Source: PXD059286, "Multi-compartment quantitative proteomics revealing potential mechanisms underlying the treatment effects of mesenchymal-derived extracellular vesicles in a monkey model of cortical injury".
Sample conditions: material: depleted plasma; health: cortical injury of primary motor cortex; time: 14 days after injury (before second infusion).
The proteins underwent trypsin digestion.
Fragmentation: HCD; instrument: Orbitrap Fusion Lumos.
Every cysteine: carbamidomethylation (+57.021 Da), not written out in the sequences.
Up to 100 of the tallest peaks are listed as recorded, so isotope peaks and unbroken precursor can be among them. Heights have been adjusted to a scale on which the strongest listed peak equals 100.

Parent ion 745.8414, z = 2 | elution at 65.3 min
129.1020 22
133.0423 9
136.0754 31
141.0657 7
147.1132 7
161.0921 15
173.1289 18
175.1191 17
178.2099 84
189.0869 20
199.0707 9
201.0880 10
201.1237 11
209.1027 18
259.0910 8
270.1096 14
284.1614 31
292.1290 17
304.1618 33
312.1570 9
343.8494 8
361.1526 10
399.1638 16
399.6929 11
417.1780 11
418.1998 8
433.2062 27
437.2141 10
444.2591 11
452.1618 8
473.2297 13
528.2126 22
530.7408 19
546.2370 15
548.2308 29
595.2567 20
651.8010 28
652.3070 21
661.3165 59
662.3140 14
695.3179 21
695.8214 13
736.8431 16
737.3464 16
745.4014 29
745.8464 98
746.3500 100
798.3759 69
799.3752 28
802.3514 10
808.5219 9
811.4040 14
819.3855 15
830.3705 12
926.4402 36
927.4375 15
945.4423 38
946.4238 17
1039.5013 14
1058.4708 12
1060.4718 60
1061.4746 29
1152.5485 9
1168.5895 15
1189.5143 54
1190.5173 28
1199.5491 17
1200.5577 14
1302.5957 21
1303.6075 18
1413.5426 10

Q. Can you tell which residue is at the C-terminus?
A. Arginine (R)

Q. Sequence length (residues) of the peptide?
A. It contains 12 residues.

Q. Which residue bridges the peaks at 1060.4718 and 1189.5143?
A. Taking the difference yields 129.0425, in agreement with glutamate (E), residue mass 129.0426.

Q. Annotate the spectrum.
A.
161.0921: a2
173.1289: int. SL-CO
175.1191: y1
189.0869: b2
201.1237: int. SL
259.0910: int. EE
284.1614: b3-H2O
304.1618: y2
399.6929: y6++
433.2062: y3
473.2297: y7++
530.7408: y8++
546.2370: b5
548.2308: y4
595.2567: y9++
651.8010: y10++
652.3070: y10++ isotope
661.3165: y5
662.3140: y5 isotope
695.3179: y11++
695.8214: y11++ isotope
736.8431: prec-H2O++
737.3464: prec-H2O++ isotope
745.8464: prec++
746.3500: prec++ isotope
798.3759: y6
799.3752: y6 isotope
830.3705: b7
945.4423: y7
1058.4708: b9
1060.4718: y8
1061.4746: y8 isotope
1189.5143: y9
1190.5173: y9 isotope
1302.5957: y10
1303.6075: y10 isotope

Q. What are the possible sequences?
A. TSLEDFHLDEER
Estimated probability: 0.99

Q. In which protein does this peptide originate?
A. Serpin family F member 1 (SERPINF1, F6ZGR2), residues 226 to 237 (shared; other genes: 1).

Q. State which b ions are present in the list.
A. b2, b5, b7 and b9.